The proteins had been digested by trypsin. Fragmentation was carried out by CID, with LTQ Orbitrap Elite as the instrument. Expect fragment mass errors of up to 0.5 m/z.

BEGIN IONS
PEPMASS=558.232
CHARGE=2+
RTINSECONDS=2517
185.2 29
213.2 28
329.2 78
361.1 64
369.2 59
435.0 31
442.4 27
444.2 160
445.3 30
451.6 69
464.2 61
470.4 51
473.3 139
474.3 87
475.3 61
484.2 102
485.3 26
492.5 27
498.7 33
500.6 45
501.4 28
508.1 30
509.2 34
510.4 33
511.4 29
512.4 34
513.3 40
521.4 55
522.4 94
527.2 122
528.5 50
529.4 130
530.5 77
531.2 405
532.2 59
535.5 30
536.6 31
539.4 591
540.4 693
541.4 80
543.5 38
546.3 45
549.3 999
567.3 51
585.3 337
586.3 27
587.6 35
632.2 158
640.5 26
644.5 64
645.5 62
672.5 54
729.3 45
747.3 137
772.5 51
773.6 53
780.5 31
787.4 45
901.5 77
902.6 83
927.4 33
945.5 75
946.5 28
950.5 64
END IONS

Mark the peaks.
329.2 [y2] | 369.2 [b4] | 444.2 [y3] | 445.3 [y3 13C] | 484.2 [b5] | 485.3 [b5 13C] | 513.3 [y4-H2O] | 531.2 [y4] | 532.2 [y4 13C] | 549.3 [precursor-H2O^2] | 567.3 [b6-H2O] | 585.3 [b6] | 586.3 [b6 13C] | 632.2 [y5] | 672.5 [b7] | 729.3 [y6-H2O] | 747.3 [y6] | 787.4 [b8] | 927.4 [y8-H2O] | 945.5 [y8] | 946.5 [y8 13C] | 950.5 [b9]

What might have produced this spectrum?
GLPTDTSDYM[+15.9949]
Estimated confidence: 0.99
Lower-ranked matches: -

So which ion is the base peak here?
The peak at m/z 549.3 is precursor-H2O^2: the whole peptide after loss of water.

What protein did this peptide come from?
Membrane protein (yhhT_2, A0AAX3H1P0), residues 379 to 388; number of other genes with the same peptide: 2.

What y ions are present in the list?
y2, y3, y4, y5, y6 and y8.

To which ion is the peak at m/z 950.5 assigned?
The ion at m/z 950.5 is b9, corresponding to the first 9 residues (GLPTDTSDY), charge 1+.